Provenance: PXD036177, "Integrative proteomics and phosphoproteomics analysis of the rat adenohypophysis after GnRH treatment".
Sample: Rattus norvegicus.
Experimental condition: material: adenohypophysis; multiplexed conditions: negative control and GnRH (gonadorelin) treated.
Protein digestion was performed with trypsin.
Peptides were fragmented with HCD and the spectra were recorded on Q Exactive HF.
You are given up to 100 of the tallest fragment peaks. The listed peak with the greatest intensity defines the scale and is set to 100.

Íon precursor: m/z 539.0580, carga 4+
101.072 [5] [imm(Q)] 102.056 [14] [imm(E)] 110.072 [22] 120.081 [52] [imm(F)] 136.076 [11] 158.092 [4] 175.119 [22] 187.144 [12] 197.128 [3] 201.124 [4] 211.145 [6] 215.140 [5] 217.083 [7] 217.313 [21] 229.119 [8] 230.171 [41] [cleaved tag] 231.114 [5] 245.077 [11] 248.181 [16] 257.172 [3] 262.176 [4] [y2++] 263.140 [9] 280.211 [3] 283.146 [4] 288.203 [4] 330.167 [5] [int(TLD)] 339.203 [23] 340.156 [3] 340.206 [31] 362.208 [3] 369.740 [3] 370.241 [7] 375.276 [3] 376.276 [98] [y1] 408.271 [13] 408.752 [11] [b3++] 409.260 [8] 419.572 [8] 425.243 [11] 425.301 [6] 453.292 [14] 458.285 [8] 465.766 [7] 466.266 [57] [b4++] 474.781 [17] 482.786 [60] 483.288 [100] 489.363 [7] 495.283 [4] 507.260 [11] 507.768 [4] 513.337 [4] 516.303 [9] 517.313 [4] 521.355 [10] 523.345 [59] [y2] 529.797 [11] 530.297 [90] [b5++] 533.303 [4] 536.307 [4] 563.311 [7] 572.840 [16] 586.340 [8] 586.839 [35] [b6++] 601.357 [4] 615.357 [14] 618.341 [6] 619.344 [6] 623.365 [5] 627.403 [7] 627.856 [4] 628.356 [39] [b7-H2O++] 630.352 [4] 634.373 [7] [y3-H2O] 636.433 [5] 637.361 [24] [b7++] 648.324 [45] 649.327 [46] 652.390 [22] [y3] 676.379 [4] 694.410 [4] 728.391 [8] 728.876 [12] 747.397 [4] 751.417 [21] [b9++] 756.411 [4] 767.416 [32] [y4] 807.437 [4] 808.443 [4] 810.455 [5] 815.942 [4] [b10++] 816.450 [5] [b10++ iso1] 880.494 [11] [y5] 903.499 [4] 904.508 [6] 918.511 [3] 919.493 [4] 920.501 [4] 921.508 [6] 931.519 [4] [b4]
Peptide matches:
1. (+229.16)-NK(+229.16)DDQITLDEFK(+229.16) - near certain
Modifications: a TMT 6/10/11-plex tag on the N-terminus, a TMT 6/10/11-plex tag on K2 and a TMT 6/10/11-plex tag on K12
Calculated mass: 2152.1984 Da
Error: +2.1 ppm
Backbone bonds with an ion: 9 of 11
Organism: Rattus norvegicus
Order not fixed by the main ion series: N1-D3